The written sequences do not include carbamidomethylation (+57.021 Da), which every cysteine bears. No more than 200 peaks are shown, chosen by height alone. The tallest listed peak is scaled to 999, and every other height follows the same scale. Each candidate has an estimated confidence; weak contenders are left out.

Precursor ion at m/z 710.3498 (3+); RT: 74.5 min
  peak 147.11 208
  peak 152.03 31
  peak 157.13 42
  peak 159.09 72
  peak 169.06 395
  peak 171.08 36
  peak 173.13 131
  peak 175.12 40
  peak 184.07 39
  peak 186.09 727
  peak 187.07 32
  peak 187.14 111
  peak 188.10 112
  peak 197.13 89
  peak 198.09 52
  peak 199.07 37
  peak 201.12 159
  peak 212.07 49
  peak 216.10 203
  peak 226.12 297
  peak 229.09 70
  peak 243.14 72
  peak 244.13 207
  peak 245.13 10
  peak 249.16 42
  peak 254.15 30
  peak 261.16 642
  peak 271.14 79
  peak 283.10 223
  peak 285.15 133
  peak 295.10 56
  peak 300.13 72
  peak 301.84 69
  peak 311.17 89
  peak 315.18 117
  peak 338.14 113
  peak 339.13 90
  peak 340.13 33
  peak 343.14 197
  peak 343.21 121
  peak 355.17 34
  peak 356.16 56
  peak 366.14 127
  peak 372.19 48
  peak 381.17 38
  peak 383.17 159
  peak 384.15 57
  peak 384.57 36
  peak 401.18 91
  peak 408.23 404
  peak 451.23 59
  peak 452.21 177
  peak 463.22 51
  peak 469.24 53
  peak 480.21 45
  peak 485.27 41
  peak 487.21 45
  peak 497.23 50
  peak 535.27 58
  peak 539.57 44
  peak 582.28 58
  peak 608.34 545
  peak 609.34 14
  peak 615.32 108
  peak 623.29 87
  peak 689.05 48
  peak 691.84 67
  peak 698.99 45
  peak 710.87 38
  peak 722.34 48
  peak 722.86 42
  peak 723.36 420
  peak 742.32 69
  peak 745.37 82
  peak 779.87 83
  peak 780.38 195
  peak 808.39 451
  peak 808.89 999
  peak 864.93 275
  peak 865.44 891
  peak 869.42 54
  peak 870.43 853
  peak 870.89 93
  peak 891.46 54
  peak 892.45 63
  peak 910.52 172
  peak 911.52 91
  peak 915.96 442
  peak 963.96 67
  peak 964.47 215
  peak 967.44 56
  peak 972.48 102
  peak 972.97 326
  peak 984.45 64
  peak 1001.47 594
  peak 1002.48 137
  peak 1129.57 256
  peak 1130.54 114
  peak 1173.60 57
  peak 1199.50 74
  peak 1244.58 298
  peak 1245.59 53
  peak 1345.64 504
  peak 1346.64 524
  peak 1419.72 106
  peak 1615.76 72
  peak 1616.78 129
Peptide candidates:
1. ANNTLGNVTDKMFDSLFNK [0.99]
Elemental formula: C92H145N25O31S
Calculated monoisotopic mass: 2128.0259 Da
Share of listed intensity explained: 56%
Bonds covered: 15 of 18
Source protein: Histone H1 (SMACR_05926, A0A8S8ZTV5)
Protein positions: 69-87
Protein's organism: Sordaria macrospora
Observed mass: 2128.028 Da
Stretches of unproven order: A1-N2, S15-L16, N18-K19
Peak labels: 870.43 y7; 186.09 b2; 261.16 y2; 1001.47 y8; 608.34 y5; 1346.64 y11 isotope; 1345.64 y11; 808.39 y14++; 723.36 y6; 408.23 y3; 169.06 b2-NH3; 1244.58 y10; 864.93 y15++; 1129.57 y9; 283.10 b3-NH3; 244.13 y2-NH3; 216.10 NT internal; 201.12 VT internal; 383.17 b4-H2O; 1002.48 y8 isotope; 285.15 LGN internal; 173.13 VT-CO internal; 1616.78 y14 isotope; 188.10 NT-CO internal; 972.48 y17++; 401.18 b4; 779.87 y13++; 271.14 GNV internal; 243.14 y2-H2O; 300.13 b3; 1615.76 y14; 229.09 NN internal; 963.96 y17-NH3++; 984.45 y8-NH3; 384.15 b4-NH3; 1245.59 y10 isotope; 198.09 NT-H2O internal; 497.23 b5-NH3; 372.19 GNVT internal; 722.86 y12++; 609.34 y5 isotope; 245.13 y2-NH3 isotope

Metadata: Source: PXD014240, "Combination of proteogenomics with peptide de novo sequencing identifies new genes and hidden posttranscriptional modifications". The analysed material came from Sordaria macrospora. The sample: strain: R19027 (wild type); genotype: wild type; genome: PRJNA391581; material: mycelium; time: 7 days; medium: BMM liquid medium; method: trypsin digestion, pH 8. Proteins were subjected to digestion with trypsin.